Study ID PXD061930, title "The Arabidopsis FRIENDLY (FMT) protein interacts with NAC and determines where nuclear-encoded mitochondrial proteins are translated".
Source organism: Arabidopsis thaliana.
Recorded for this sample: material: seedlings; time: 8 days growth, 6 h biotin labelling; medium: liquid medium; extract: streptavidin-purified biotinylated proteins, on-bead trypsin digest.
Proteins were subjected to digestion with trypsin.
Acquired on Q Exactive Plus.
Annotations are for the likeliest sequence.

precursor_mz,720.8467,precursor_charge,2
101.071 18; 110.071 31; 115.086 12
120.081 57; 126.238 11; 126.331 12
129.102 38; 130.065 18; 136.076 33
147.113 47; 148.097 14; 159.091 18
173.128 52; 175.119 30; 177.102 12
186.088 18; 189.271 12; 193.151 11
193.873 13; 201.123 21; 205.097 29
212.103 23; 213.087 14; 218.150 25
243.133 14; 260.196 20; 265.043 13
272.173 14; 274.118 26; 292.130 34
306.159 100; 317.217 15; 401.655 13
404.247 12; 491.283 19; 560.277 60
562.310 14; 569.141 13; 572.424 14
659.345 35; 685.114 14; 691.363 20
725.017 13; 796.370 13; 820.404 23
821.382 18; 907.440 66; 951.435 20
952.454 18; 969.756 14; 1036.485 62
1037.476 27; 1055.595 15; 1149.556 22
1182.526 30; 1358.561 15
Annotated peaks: {"Imm-F": 120.08, "y1-H2O": 129.10, "y1": 147.11, "a2": 177.10, "y2-NH3": 201.12, "b2": 205.10, "y2": 218.15, "b3-H2O": 274.12, "b3": 292.13, "y3": 317.22, "y4": 404.25, "y5": 491.28, "y6": 562.31, "y7": 691.36, "y8": 820.40, "y9": 907.44, "y10": 1036.49, "y11": 1149.56}
Match: FGSLESEEASSVAK
ID confidence: 0.99
PTMs: none | Formula: C61H97N15O25 | Theoretical neutral mass: 1439.6780 Da | Cleavages seen: 12 of 13 | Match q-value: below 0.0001 | Residues whose order the peaks leave open: F1-G2